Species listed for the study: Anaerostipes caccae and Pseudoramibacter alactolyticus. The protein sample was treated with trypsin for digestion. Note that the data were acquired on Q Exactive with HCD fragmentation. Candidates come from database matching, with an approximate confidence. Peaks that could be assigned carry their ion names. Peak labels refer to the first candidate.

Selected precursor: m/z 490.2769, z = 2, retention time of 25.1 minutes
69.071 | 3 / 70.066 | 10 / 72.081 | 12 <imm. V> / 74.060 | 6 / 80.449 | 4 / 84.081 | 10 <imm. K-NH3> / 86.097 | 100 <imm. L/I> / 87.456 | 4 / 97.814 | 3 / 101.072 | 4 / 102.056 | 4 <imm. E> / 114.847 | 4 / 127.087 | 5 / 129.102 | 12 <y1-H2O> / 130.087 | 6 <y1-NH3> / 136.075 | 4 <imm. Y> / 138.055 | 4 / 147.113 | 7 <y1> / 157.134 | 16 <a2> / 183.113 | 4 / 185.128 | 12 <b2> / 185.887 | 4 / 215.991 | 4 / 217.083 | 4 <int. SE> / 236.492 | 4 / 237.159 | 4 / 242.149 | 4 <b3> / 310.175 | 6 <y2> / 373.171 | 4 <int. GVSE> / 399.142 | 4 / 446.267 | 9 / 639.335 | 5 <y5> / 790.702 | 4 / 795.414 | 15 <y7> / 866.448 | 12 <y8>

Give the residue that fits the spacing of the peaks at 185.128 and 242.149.
The difference is 57.021, which corresponds to glycine (G), residue mass 57.021.

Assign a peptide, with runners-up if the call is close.
IAGVSEIYK [99%]